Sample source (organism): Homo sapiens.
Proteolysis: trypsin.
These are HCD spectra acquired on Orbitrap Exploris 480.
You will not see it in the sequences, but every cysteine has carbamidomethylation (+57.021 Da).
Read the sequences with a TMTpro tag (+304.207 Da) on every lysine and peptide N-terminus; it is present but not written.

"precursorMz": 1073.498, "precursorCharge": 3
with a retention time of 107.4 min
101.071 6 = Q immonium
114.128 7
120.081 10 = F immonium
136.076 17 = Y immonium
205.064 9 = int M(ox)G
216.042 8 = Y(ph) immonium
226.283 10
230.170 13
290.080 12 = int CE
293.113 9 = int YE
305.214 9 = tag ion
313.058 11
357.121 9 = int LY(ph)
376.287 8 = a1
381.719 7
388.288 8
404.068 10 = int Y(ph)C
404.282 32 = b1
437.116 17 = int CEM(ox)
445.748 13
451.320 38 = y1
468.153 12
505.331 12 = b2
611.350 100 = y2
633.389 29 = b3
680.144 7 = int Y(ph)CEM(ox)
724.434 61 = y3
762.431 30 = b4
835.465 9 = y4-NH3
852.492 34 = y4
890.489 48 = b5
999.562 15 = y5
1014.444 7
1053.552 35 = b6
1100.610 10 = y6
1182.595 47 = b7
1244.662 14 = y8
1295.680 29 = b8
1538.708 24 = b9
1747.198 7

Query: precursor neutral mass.
3217.472 Da, calculated as (m/z − 1.00728) × 3.

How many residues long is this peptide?
20 residues long.

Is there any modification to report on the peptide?
Yes. Mods: phosphorylation on Y9 and oxidation on M12.

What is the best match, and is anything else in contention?
VTQEQYELY(ph)CEM(ox)GSTFQLCK (very high, 99%)

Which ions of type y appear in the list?
y1, y2, y3, y4, y5, y6 and y8.